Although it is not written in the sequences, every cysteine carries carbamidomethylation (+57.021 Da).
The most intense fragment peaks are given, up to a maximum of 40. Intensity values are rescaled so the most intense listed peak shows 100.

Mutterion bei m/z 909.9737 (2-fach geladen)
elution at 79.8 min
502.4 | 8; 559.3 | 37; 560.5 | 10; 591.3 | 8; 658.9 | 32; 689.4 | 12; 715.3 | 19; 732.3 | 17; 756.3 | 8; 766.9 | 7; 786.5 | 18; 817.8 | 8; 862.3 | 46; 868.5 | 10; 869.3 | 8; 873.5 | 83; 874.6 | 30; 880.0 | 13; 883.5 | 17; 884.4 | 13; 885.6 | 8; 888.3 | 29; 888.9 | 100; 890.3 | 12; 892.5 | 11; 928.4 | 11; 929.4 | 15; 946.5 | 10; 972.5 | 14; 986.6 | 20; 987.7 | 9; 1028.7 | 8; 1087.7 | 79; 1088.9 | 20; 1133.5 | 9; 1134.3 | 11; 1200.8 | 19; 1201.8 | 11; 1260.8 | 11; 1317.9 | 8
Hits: {"TGECK[Carbamyl]ITLSQVGDVLR": 0.75, "[Carbamyl]-TGECKITLSQVGDVLR": 0.10}
The site of the modification is ambiguous.
Source protein: Myosin light chain 1/3, skeletal muscle isoform (Myl1, P05977)
Protein positions: 59-74
Taxon: Mus musculus
Neutral mass: 1817.933 Da
Assigned peaks, assuming the first:
m/z 502.4: y4
m/z 559.3: y5
m/z 591.3: a5
m/z 715.3: b6-NH3
m/z 732.3: b6
m/z 786.5: y7
m/z 873.5: y8
m/z 874.6: y8 isotope
m/z 928.4: b8-H2O
m/z 929.4: b8-NH3
m/z 946.5: b8
m/z 986.6: y9
m/z 987.7: y9 isotope
m/z 1087.7: y10
m/z 1088.9: y10 isotope
m/z 1200.8: y11
m/z 1201.8: y11 isotope
m/z 1260.8: b11

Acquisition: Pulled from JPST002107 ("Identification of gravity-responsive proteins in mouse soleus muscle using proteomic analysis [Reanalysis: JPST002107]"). organism=Mus musculus. The proteins underwent trypsin digestion. These spectra were measured on LTQ Orbitrap Elite. Fragment masses are of low resolution, good to about 0.5 m/z.